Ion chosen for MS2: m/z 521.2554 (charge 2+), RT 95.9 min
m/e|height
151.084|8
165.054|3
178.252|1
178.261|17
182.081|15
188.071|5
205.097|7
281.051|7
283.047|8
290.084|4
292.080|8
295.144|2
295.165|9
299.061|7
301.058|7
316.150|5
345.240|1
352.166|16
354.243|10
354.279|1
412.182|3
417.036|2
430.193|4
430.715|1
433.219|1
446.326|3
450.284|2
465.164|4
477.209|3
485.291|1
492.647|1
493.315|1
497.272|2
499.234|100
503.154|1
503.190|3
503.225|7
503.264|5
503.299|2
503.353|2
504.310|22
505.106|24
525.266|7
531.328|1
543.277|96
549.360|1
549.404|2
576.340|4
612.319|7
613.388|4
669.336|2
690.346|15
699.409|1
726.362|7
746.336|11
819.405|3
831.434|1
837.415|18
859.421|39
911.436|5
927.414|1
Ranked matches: {"SEVGGLFFW": "99%"}
Precursor mass error: -0.5 ppm | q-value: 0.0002 | Order not fixed by the main ion series: S1-V3
Peak annotations: 205.097 is y1, 295.144 is FF internal, 316.150 is b3, 352.166 is y2, 412.182 is b5-H2O, 430.193 is b5, 499.234 is y3, 525.266 is b6-H2O, 543.277 is b6, 612.319 is y4, 669.336 is y5, 690.346 is b7, 726.362 is y6, 819.405 is b8-H2O, 837.415 is b8

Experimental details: Material from Homo sapiens was analysed. Sample conditions: material: brain tumor tissue; clinical group: medulloblastoma; extract: HLA class I immunoprecipitation (W6/32). These are peptides measured without any protease digest. Acquisition details: instrument Orbitrap Fusion Lumos, fragmentation CID.